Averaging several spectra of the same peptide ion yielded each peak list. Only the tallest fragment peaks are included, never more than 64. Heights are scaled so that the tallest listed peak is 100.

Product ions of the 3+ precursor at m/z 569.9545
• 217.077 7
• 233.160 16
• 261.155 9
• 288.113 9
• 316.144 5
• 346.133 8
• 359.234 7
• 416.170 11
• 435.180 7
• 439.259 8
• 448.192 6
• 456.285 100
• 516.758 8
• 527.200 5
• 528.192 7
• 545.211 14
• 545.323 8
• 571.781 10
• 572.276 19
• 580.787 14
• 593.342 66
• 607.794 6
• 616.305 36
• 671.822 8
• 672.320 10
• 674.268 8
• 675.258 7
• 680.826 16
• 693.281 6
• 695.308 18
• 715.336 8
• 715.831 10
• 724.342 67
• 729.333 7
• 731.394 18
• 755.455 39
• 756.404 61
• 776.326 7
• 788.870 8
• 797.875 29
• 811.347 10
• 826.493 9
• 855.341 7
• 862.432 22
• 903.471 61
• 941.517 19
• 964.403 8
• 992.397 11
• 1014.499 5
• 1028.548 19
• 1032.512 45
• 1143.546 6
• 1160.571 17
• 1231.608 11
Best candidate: IFSEAQEFYHPIAR
Match confidence: very high
Close rivals: none close
Formula: C80H114N20O22; Theoretical neutral mass: 1706.8417 Da; Bond coverage: 11 of 13
Peak assignments: [(217.077, "int. SE"), (233.160, "a2"), (261.155, "b2"), (288.113, "int. SEA"), (359.234, "y3"), (416.170, "int. SEAQ"), (435.180, "int. FSEA"), (439.259, "y4-NH3"), (448.192, "int. FYH"), (456.285, "y4"), (516.758, "y8++"), (571.781, "y9-H2O++"), (572.276, "y9-NH3++"), (580.787, "y9++"), (593.342, "y5"), (607.794, "y10-NH3++"), (616.305, "y10++"), (671.822, "y11-H2O++"), (672.320, "y11-NH3++"), (680.826, "y11++"), (715.336, "y12-H2O++"), (715.831, "y12-NH3++"), (724.342, "y12++"), (756.404, "y6"), (788.870, "y13-H2O++"), (797.875, "y13++"), (903.471, "y7"), (1014.499, "y8-H2O"), (1032.512, "y8"), (1143.546, "y9-NH3"), (1160.571, "y9"), (1231.608, "y10")]

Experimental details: Sample source (organism): Zea mays. Fragmentation mode: CID.